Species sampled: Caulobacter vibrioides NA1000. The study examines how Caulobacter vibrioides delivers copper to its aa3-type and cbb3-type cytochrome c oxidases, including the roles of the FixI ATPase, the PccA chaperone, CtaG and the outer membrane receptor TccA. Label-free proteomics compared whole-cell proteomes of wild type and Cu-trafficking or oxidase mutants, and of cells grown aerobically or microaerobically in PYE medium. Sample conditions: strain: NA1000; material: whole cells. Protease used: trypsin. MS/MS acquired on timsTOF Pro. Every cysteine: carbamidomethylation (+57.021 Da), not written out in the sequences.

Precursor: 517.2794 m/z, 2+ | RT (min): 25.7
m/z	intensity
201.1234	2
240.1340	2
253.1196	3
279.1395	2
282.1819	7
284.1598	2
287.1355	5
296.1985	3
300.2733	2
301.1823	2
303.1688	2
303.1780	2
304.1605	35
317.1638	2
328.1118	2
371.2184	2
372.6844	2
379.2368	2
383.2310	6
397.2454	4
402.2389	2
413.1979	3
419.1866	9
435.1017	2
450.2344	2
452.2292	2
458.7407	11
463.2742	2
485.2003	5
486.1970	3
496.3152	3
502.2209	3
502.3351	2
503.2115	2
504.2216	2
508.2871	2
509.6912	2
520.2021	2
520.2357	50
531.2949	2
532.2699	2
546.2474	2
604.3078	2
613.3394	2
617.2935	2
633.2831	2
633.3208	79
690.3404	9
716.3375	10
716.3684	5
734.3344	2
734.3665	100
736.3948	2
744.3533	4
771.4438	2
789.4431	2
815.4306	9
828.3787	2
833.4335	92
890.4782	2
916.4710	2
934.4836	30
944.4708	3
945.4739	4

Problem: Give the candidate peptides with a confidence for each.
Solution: VTVTLTDER
Confidence: secure

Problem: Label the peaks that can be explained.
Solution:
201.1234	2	b2
240.1340	2	?
253.1196	3	?
279.1395	2	?
282.1819	7	b3-H2O
284.1598	2	?
287.1355	5	y2-NH3
296.1985	3	?
300.2733	2	?
301.1823	2	?
303.1688	2	?
303.1780	2	?
304.1605	35	y2
317.1638	2	y5 2+
328.1118	2	?
371.2184	2	?
372.6844	2	?
379.2368	2	?
383.2310	6	b4-H2O
397.2454	4	?
402.2389	2	?
413.1979	3	?
419.1866	9	y3
435.1017	2	?
450.2344	2	?
452.2292	2	?
458.7407	11	y8-H2O 2+
463.2742	2	?
485.2003	5	?
486.1970	3	?
496.3152	3	b5-H2O
502.2209	3	y4-H2O
502.3351	2	?
503.2115	2	y4-NH3
504.2216	2	?
508.2871	2	?
509.6912	2	?
520.2021	2	?
520.2357	50	y4
531.2949	2	?
532.2699	2	?
546.2474	2	?
604.3078	2	?
613.3394	2	?
617.2935	2	?
633.2831	2	?
633.3208	79	y5
690.3404	9	?
716.3375	10	?
716.3684	5	?
734.3344	2	?
734.3665	100	y6
736.3948	2	?
744.3533	4	?
771.4438	2	?
789.4431	2	?
815.4306	9	y7-H2O
828.3787	2	?
833.4335	92	y7
890.4782	2	?
916.4710	2	y8-H2O
934.4836	30	y8
944.4708	3	?
945.4739	4	?

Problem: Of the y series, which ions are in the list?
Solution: y2, y3, y4, y5, y6, y7 and y8.

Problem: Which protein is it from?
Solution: 6-phosphogluconolactonase (pgl, Q9A6N1), residues 66 to 74.

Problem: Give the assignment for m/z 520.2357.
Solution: You are looking at y4 at m/z 520.2357, which corresponds to the last 4 residues (TDER), charge 1+.